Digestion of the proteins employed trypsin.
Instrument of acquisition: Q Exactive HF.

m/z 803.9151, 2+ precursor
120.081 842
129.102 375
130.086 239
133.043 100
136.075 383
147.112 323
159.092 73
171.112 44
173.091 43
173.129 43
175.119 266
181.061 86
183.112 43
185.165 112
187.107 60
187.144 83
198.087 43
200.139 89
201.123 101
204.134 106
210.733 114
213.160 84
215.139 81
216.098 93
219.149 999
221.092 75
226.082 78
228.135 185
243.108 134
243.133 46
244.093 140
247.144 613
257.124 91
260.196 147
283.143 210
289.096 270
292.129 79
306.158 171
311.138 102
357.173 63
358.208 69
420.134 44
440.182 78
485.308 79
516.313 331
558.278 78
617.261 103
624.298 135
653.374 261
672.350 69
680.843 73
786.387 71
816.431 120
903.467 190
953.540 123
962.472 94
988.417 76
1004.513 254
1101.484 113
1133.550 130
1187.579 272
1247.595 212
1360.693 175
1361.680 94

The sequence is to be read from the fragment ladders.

The neutral mass of the precursor (m/z 803.9151, 2+) is 1605.816 Da.

y ladder (C-terminus first), start = water + proton (19.018):
y1 147.112: +128.094 = K
y2 260.196: +113.084 = L/I
y(n) 516.313: +256.117 = a mass that would fit Q + Q
y(n) 653.374: +137.061 = H
y(n) 816.431: +163.057 = Y
y(n) 903.467: +87.036 = S
y(n) 1004.513: +101.046 = T
y(n) 1133.550: +129.037 = E
y(n) 1247.595: +114.045 = N
y(n) 1360.693: +113.098 = L/I
The whole peptide (MH+) lies 246.13 above the last y ion, matching a gap consistent with F + V

So far the sequence reads (246.13 Da)LNETSYH(256.117 Da)LK, with masses in place of the unread parts. L = Leu or Ile.

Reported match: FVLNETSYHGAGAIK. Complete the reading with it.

246.13 = FV (calculated 246.137)
256.117 = GAGA (calculated 256.117)
Its calculated mass is 1605.815 Da, and the precursor gives 1605.816.

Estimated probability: 99%
Peaks accounted for: 147.112 is y1; 260.196 is y2; 516.313 is y6; 653.374 is y7; 816.431 is y8; 903.467 is y9; 1004.513 is y10; 1133.550 is y11; 1247.595 is y12; 624.298 is y12^2; 1360.693 is y13; 680.843 is y13^2; 247.144 is b2; 129.102 is y1-18; 130.086 is y1-17; 558.278 is y11-18^2; 219.149 is a2; 185.165 is int. VL-28; 200.139 is int. LN-28; 213.160 is int. VL; 216.098 is int. NE-28; 226.082 is int. NE-18; 228.135 is int. LN; 244.093 is int. NE; 257.124 is int. GAGA; 120.081 is immonium F; 136.075 is immonium Y